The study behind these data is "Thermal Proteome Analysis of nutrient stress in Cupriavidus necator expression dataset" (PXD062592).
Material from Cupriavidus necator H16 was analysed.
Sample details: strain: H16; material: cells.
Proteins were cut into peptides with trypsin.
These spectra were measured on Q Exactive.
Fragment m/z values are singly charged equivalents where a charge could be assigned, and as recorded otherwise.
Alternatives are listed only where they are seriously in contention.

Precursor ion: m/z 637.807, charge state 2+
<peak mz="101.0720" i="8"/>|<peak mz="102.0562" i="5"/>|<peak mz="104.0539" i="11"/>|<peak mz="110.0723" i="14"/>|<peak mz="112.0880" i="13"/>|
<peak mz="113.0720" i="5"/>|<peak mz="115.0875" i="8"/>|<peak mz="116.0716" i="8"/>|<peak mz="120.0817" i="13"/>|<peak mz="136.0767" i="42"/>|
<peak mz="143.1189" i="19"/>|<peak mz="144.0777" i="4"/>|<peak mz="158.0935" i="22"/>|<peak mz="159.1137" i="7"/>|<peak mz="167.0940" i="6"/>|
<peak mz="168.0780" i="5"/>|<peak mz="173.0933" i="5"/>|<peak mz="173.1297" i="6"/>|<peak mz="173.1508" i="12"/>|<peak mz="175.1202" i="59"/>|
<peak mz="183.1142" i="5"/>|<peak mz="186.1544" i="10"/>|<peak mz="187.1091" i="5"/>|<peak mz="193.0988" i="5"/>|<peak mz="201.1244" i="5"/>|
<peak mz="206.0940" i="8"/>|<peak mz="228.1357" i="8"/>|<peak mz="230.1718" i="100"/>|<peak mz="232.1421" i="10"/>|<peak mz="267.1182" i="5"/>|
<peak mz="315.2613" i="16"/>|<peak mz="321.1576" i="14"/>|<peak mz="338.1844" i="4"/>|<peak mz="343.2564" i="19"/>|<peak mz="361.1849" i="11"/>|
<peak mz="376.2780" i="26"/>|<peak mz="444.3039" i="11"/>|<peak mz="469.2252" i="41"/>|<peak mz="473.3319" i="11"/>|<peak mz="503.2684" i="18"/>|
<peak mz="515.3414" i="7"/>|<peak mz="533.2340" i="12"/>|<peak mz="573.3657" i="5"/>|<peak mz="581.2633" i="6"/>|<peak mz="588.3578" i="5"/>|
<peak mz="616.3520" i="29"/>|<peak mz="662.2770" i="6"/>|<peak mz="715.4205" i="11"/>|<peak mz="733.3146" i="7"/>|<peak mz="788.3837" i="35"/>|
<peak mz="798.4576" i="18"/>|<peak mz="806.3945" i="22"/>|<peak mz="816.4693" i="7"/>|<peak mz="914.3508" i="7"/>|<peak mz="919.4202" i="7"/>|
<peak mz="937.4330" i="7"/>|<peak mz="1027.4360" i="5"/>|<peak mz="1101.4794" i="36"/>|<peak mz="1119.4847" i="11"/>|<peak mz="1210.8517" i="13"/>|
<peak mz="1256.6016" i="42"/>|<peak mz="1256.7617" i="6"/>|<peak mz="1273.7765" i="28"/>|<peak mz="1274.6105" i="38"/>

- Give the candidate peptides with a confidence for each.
  (tmt)-LTAC(cam)DM(ox)YR, 98%

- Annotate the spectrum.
  175.1202 → y1
338.1844 → y2
343.2564 → b1
444.3039 → b2
515.3414 → b3
937.4330 → b6
158.0935 → y1-NH3
321.1576 → y2-NH3
914.3508 → y7-H2O
919.4202 → b6-H2O
315.2613 → a1
1274.6105 → precursor
104.0539 → immonium M
112.0880 → immonium R-NH3
136.0767 → immonium Y
230.1718 → tag ion

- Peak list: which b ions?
  b1, b2, b3 and b6.

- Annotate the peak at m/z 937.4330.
  Ion b6 is the peak at m/z 937.4330: the first 6 residues (LTACDM), charge 1+.